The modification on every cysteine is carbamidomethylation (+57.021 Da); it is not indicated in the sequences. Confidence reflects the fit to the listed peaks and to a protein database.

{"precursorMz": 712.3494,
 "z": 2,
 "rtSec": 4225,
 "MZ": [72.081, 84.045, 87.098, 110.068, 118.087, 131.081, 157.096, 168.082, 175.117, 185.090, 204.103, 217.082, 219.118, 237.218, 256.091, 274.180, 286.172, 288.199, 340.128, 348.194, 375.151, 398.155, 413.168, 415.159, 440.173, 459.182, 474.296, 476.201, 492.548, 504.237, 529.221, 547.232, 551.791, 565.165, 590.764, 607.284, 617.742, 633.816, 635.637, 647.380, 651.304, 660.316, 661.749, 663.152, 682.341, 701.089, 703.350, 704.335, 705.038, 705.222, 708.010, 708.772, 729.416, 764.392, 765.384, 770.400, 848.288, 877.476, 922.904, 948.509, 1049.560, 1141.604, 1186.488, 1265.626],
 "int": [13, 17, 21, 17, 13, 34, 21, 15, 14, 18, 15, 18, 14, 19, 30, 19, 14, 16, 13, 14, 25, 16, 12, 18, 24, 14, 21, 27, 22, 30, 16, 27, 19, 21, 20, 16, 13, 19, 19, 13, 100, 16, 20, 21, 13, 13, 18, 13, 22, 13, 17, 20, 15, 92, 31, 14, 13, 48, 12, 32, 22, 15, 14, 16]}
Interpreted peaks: 175.117 -> y1, 504.237 -> y4, 651.304 -> y5, 764.392 -> y6, 877.476 -> y7, 948.509 -> y8, 1049.560 -> y9, 1265.626 -> y11, 375.151 -> b4, 476.201 -> b5, 547.232 -> b6, 660.316 -> b7, 256.091 -> b3-H2O, 529.221 -> b6-H2O, 131.081 -> a2, 703.350 -> p-H2O++, 217.082 -> DT internal, 286.172 -> TAL internal, 72.081 -> immonium V
Peptide: ASDTTALIFDDVR, probability 0.90
Mods: none
Share of listed intensity explained: 44%
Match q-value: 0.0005
Protein match: Acyl-CoA dehydrogenase (caiA, I3R844)
Protein positions: 208-220
Precursor neutral mass: 1422.684 Da
Order not shown by the fragments: A1-S2, D3-T4, D10-V12

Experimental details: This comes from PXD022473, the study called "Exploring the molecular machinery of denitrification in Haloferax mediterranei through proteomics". Derived from Haloferax mediterranei ATCC 33500. Recorded for this sample: strain: R-4 (ATCC 33500); material: membrane fraction (detergent micelles); genotype: wild type; treatment: anaerobic with 50 mM nitrate (denitrifying); time: 6 days anaerobic incubation; medium: 20% salt water with 0.5% yeast extract; extract: Triton X-100 solubilised membrane proteins; method: reversed-phase peptide LC, positive ESI QTOF, Auto MS/MS. Digested with trypsin. Fragment ions were generated by CID.